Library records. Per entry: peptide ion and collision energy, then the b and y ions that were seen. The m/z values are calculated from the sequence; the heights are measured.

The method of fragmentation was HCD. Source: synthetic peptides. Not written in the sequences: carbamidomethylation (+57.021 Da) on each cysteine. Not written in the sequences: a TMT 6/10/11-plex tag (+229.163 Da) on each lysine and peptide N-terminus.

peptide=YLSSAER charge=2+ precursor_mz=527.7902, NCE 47
175.119 999 y1
304.162 50 y2
375.199 50 y3
393.234 470 b1
462.231 60 y4
506.318 230 b2
549.263 140 y5
593.350 290 b3
680.382 280 b4
751.419 90 b5

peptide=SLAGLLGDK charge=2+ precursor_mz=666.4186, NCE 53
317.202 999 b1
376.276 380 y1
430.286 420 b2
491.303 40 y2
501.323 320 b3
548.324 120 y3
558.345 519 b4
661.408 50 y4
671.429 100 b5
774.492 10 y5
784.513 20 b6
956.561 20 b8

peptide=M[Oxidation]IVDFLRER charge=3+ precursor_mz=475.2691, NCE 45
175.119 659 y1
230.635 40 y3^2
287.177 60 y4^2
304.162 230 y2
360.711 999 y5^2
377.206 180 b1
460.263 30 y3
467.759 70 y7^2
490.290 60 b2
524.301 70 y8^2
573.347 30 y4
704.385 90 b4
720.415 50 y5
835.442 50 y6
934.510 40 y7
1047.595 10 y8

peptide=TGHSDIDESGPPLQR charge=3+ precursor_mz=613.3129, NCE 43
175.119 160 y1
257.161 20 y4^2
263.153 400 b3^2
303.178 50 y2
305.687 50 y5^2
306.669 180 b4^2
331.218 60 b1
364.182 999 b5^2
388.239 340 b2
416.262 30 y3
420.724 40 b6^2
478.238 180 b7^2
513.314 180 y4
525.298 140 b3
542.759 10 b8^2
610.367 140 y5
612.330 30 b4
667.389 140 y6
727.357 160 b5
754.421 180 y7
840.441 10 b6
883.463 90 y8
955.468 30 b7
998.490 80 y9
1111.574 10 y10